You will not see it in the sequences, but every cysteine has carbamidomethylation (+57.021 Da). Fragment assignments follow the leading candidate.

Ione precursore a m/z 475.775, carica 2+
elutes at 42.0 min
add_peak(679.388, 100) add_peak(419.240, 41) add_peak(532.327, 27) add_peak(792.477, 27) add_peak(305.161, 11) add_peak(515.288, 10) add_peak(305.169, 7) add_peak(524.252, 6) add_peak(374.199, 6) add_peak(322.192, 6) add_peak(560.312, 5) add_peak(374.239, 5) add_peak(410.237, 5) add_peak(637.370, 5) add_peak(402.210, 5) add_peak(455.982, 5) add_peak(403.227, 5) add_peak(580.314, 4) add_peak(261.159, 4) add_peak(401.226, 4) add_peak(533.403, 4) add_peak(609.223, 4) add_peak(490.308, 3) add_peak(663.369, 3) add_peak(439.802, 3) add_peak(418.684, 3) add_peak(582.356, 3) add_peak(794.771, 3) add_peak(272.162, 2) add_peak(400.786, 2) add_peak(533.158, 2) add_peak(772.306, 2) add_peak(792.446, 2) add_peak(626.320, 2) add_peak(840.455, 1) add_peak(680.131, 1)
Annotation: 322.192 = y2, 419.240 = y3, 532.327 = y4, 679.388 = y5, 792.477 = y6, 272.162 = b3, 305.161 = y2-NH3, 402.210 = y3-NH3, 261.159 = internal LF
Peptide: SALFLPFR (99%)
Share of listed intensity explained: 68%
Bonds covered: 5 of 7
Precursor neutral mass: 949.535 Da

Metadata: Sample species: Caulobacter vibrioides NA1000. Sample details: strain: NA1000; material: whole cells. Enzyme: trypsin. Measurements were performed with timsTOF Pro as the instrument.